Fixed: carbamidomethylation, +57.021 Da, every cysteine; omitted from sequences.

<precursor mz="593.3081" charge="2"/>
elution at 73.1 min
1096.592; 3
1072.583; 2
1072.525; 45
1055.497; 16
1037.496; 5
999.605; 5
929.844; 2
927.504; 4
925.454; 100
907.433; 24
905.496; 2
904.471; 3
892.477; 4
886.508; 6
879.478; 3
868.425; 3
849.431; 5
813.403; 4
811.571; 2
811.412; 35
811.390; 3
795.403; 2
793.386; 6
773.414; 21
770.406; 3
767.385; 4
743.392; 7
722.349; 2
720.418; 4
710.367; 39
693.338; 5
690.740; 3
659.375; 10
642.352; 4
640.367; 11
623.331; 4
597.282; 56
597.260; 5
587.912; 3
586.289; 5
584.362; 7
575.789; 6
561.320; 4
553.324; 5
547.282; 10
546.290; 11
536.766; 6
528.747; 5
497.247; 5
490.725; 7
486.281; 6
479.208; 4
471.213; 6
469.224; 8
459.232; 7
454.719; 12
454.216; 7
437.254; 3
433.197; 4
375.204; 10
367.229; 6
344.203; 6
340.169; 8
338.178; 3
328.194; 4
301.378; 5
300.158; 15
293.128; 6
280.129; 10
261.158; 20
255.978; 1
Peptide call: IFNTLQMYR
ID confidence: confident
Runners-up: none close
Monoisotopic mass: 1184.6012 Da
Share of listed intensity explained: 51%
Bonds covered: 6 of 8
Observed mass: 1184.602 Da
Order taken from the database: M7-R9
Peak labels: 925.454: y7; 597.282: y4; 1072.525: y8; 710.367: y5; 811.412: y6; 261.158: b2; 1055.497: y8-NH3; 454.719: y7-NH3(2+); 375.204: b3; 469.224: y3; 536.766: y8(2+); 693.338: y5-NH3

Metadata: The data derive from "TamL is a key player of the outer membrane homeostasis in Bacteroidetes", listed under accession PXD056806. The analysed material came from Flavobacterium johnsoniae. Experimental condition: medium: CYE medium. Protein cleavage by trypsin. MS used: timsTOF Pro.